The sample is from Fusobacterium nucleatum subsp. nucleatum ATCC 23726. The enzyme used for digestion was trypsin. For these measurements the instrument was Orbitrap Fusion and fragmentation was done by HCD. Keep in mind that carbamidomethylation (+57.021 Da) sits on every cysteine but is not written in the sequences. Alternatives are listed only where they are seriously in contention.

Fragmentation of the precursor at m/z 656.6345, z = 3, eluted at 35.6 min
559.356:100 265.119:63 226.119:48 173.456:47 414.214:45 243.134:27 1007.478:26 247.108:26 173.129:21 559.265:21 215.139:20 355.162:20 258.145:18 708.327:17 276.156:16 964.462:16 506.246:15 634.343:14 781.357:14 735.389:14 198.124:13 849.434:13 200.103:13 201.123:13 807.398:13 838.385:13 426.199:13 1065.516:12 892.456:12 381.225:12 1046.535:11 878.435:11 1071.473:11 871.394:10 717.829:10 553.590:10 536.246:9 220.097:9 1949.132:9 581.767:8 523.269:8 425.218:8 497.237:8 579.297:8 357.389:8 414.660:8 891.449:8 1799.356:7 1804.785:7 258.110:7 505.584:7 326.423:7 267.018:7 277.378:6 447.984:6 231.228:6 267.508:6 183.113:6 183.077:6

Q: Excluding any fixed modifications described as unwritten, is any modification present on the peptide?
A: Nope.

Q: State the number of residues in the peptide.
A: Number of residues: 17.

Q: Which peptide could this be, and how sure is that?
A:
1. EYPQEAANTDNTKTEEK (0.99)

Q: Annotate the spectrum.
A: 258.145 -> y2-H2O, 265.119 -> a2, 276.156 -> y2, 355.162 -> PQE internal, 425.218 -> y7^2, 426.199 -> PQEA internal, 497.237 -> PQEAA internal, 506.246 -> y4, 559.265 -> y15^3, 581.767 -> y10-NH3^2, 634.343 -> y5, 735.389 -> y6, 781.357 -> y14-NH3^2, 838.385 -> y15^2, 849.434 -> y7, 964.462 -> y8, 1065.516 -> y9